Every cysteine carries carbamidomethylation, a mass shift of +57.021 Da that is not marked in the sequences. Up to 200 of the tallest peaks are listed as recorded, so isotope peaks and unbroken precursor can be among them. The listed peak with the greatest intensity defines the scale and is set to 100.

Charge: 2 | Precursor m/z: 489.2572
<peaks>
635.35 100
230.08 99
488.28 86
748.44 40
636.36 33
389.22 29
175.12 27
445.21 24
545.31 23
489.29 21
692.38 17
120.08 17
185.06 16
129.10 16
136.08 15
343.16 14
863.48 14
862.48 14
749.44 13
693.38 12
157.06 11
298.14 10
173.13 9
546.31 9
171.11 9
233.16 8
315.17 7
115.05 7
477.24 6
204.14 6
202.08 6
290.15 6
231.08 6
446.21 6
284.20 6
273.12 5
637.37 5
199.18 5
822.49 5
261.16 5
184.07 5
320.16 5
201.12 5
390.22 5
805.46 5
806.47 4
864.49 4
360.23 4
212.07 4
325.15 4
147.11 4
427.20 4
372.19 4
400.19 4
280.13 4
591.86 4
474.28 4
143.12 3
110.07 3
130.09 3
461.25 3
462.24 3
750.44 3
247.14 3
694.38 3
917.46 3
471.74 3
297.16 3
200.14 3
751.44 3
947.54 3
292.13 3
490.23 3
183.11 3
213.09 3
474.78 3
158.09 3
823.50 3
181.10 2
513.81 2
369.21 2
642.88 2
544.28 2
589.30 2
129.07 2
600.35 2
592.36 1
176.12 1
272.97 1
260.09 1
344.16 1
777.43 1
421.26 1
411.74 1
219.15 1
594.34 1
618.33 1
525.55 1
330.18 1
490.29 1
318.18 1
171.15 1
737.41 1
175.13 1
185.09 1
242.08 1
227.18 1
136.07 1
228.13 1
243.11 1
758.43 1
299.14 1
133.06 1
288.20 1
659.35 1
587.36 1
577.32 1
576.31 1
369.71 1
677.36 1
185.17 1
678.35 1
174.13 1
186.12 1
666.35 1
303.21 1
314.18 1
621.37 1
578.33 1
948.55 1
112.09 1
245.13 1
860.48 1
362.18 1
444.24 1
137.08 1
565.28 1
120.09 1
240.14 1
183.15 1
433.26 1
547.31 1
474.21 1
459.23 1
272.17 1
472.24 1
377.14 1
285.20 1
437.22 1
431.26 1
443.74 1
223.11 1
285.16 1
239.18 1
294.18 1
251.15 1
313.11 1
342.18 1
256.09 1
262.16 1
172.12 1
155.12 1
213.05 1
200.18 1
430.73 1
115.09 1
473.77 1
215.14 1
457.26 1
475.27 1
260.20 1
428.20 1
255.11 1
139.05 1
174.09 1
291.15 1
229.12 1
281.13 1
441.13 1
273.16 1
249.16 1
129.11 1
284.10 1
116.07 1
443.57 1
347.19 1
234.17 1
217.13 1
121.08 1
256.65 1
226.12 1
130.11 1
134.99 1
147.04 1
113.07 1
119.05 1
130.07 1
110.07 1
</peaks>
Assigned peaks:
175.12 y1
290.15 y2
389.22 y3
635.35 y5
318.18 y5(2+)
748.44 y6
862.48 y7
230.08 b2
343.16 b3
589.30 b5
158.09 y1-NH3
273.12 y2-NH3
372.19 y3-NH3
618.33 y5-NH3
212.07 b2-H2O
213.05 b2-NH3
325.15 b3-H2O
202.08 a2
315.17 a3
200.14 int(NL-CO)
219.15 int(FV-CO)
228.13 int(NL)
233.16 int(LF-CO)
247.14 int(FV)
261.16 int(LF)
112.09 Imm-R-NH3
120.08 Imm-F
129.11 Imm-R
121.08 Imm-F 13C
176.12 y1 13C
231.08 b2 13C
234.17 int(LF-CO) 13C
262.16 int(LF) 13C
291.15 y2 13C
344.16 b3 13C
390.22 y3 13C
636.36 y5 13C
637.37 y5 13C2
749.44 y6 13C
750.44 y6 13C2
751.44 y6 13C3
863.48 y7 13C
864.49 y7 13C2
Peptide call: N[Deamidated]NLFVVDR (prob. 0.75); alternatively NN[Deamidated]LFVVDR (prob. 0.20)
The fragments leave the site open.
From protein: AT-rich interactive domain-containing protein 1B (ARID1B, Q8NFD5)
Organism: Homo sapiens
Measured neutral mass: 976.500 Da

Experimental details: The sample derives from Homo sapiens. Proteins were cut into peptides with trypsin. Dissociation method: HCD.